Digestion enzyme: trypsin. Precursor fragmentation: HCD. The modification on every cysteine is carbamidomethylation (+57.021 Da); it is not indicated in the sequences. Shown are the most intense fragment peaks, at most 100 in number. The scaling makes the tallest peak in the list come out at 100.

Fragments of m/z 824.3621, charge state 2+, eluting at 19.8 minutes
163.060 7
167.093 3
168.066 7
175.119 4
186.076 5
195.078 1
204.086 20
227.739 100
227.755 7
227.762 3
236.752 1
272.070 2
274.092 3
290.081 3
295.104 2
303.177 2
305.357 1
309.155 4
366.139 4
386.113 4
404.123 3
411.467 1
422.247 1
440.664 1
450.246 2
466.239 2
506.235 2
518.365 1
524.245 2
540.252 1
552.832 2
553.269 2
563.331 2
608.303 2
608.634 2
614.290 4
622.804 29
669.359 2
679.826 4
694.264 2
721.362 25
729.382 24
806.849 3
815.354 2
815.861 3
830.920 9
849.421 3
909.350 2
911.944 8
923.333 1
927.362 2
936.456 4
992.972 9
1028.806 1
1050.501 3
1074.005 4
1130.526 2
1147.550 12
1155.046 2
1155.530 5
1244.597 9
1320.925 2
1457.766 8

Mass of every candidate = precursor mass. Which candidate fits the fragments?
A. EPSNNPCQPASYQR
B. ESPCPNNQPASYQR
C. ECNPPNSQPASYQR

Answer: C

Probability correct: 0.99
Assignments:
  622.804 y11++
  721.362 y6
  1147.550 y10
  1244.597 y11
  386.113 b3-H2O
  679.826 y12++
  175.119 y1
  309.155 int(NPP)
  936.456 y8
  614.290 y11-NH3++
  290.081 b2
  815.861 p-H2O++ M+1
  1050.501 y9
  849.421 y7
  404.123 b3
  927.362 b8
  524.245 int(PPNSQ)
  553.269 y4
  303.177 y2
  466.239 y3
  694.264 b6-H2O
  815.354 p-H2O++
  272.070 b2-H2O
  909.350 b8-H2O
  1130.526 y10-NH3